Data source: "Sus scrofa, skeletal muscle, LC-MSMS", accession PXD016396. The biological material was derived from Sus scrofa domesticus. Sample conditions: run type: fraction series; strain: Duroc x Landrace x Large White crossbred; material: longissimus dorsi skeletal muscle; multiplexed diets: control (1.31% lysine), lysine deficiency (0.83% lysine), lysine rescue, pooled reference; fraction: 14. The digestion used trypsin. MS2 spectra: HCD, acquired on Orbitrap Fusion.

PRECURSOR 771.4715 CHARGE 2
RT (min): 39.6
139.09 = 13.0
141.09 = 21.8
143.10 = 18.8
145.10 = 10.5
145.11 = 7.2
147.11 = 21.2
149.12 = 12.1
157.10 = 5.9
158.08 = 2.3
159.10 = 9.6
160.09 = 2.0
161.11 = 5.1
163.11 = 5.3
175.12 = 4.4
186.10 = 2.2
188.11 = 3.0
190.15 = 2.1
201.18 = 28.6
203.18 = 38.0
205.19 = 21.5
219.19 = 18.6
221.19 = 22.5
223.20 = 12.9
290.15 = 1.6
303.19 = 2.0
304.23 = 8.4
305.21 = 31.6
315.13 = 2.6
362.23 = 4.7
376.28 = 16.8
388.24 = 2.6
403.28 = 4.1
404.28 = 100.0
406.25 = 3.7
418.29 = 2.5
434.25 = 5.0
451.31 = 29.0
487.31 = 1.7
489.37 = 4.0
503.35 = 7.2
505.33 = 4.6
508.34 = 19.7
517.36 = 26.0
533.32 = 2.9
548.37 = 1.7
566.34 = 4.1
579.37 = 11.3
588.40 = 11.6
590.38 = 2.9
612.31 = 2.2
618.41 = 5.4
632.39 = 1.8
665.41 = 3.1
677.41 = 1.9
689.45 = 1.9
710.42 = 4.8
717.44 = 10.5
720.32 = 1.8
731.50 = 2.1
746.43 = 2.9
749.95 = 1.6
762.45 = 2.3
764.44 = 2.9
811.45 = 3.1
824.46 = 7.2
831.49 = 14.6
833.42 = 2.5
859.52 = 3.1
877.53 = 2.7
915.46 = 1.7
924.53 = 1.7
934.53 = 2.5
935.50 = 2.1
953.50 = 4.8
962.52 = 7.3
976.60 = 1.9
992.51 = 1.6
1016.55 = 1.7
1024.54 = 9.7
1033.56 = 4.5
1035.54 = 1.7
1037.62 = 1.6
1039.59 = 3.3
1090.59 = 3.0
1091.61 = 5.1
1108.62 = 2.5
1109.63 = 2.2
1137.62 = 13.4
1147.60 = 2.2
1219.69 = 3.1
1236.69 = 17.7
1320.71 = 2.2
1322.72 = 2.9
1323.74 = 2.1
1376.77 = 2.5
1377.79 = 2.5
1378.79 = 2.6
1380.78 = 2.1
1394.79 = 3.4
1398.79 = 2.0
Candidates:
- [+304.2054]-VVSSSIVDK[+304.2054] (prob. 0.99)
Formula: C54[13C]14H120N16[15N]2O21; Theoretical neutral mass: 1540.9286 Da; Mass error: -0.1 ppm; Explained intensity: 23%; Cleavages seen: 8 of 8; Observed mass: 1540.928 Da; Order taken from the database: none
Assigned peaks: a1 = 376.28; b1 = 404.28; y1 = 451.31; b2 = 503.35; y2 = 566.34; b3 = 590.38; y3 = 665.41; b4 = 677.41; b5-H2O = 746.43; b5 = 764.44; b6-H2O = 859.52; b6 = 877.53; b7 = 976.60; y7 = 1039.59; b8 = 1091.61
Apparently also in the isolation window: [+304.2054]-VIAENMAGK[+304.2054] (2+, m/z 770.95): y2 = 508.34; b2 = 517.36; y3 = 579.37; b3 = 588.40; y4 = 710.42; b4 = 717.44; y5 = 824.46; b5 = 831.49; y6 = 953.50; b6 = 962.52; y7 = 1024.54; b7 = 1033.56; b8 = 1090.59; y8 = 1137.62